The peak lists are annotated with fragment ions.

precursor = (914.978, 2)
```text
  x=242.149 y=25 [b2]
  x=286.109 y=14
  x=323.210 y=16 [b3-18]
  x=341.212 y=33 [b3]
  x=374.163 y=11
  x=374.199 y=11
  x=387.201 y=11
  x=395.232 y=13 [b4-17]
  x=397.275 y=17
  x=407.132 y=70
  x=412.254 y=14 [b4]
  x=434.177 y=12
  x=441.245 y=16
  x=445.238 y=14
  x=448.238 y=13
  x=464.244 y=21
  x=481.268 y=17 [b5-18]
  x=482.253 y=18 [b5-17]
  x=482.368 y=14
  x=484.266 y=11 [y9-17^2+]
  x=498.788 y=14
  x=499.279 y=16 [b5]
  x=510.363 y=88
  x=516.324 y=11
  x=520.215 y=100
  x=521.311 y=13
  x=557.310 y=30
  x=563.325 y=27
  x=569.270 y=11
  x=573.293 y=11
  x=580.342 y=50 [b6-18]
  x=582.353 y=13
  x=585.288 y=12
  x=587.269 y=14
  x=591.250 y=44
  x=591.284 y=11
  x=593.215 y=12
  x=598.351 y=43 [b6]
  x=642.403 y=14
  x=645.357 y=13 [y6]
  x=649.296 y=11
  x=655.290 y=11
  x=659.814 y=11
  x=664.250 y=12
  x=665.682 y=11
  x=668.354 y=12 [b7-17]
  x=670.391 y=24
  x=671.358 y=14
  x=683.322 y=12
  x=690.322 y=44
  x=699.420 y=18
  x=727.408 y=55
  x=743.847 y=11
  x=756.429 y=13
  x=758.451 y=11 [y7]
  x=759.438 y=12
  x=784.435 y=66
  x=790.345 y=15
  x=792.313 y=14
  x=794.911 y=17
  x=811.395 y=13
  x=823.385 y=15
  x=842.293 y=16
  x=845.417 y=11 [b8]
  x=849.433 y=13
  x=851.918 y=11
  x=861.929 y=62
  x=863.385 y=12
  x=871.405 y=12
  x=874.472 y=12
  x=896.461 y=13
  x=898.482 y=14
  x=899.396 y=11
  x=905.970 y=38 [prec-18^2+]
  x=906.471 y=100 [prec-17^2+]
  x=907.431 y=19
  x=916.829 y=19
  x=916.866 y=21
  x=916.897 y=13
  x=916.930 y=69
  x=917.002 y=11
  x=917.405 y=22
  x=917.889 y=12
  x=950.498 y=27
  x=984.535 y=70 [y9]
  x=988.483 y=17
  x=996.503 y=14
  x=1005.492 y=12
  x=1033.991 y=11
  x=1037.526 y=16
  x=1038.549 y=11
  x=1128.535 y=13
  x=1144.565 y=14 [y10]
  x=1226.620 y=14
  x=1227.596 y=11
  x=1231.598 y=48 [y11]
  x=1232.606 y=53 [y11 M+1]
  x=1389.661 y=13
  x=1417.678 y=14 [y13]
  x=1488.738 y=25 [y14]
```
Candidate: QLVASVSC[Carbamidomethyl]PELEGQIAK
Posterior probability: 0.99
Modifications: carbamidomethylation on C8 | Chemical formula: C78H133N21O27S | Calculated mass: 1827.9400 Da | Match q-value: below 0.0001 | Protein match: Nesprin-2 (SYNE2, Q8WXH0) | Protein positions: 4904-4920 | Organism: Homo sapiens | Order not shown by the fragments: Q1-L2, P9-E10, E12-K17
Apparently also in the isolation window: SFENDAQSSDNINFLK/2 at m/z 914.92, with 521.311 [y4]; 593.215 [b5]; 792.313 [b7]; 950.498 [y8]; 1037.526 [y9]

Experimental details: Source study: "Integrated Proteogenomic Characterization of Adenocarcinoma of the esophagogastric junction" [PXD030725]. Species of origin: Homo sapiens. The sample: material: esophagogastric junction tissue. The proteins had been digested by trypsin. For these measurements the instrument was autoflex.